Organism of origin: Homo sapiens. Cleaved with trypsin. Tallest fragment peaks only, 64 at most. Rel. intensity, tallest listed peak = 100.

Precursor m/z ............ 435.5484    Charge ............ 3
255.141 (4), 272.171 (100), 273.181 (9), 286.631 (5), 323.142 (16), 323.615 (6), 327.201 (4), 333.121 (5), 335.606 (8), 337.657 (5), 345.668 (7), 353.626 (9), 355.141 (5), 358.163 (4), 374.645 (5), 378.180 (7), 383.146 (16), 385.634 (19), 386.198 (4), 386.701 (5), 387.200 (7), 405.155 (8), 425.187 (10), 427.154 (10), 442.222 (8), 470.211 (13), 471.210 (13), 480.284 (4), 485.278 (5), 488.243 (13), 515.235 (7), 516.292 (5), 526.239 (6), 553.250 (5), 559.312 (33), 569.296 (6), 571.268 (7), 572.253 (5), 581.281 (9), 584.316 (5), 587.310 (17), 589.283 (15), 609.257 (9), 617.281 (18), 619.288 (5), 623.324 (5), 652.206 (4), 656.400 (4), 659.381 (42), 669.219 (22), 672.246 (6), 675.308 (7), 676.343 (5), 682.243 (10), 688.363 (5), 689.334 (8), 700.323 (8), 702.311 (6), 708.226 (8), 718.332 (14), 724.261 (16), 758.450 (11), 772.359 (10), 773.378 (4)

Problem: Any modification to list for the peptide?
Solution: No, none to report.

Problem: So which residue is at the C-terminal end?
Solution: Arginine, i.e. R.

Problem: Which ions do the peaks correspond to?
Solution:
* 272.171 = y2
* 387.200 = y3
* 488.243 = y4
* 587.310 = y5
* 688.363 = y6
* 323.142 = b3
* 470.211 = b4
* 617.281 = b5
* 718.332 = b6
* 255.141 = y2-NH3
* 471.210 = y4-NH3
* 569.296 = y5-H2O
* 700.323 = b6-H2O
* 442.222 = a4
* 589.283 = a5

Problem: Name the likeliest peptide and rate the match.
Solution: ANHFFTVTDPR
Reliability: 99%

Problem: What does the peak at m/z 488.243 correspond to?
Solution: The peak at m/z 488.243 is the ion y4, which here means the last 4 residues (TDPR), charge 1+.

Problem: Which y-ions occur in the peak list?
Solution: y2, y3, y4, y5 and y6.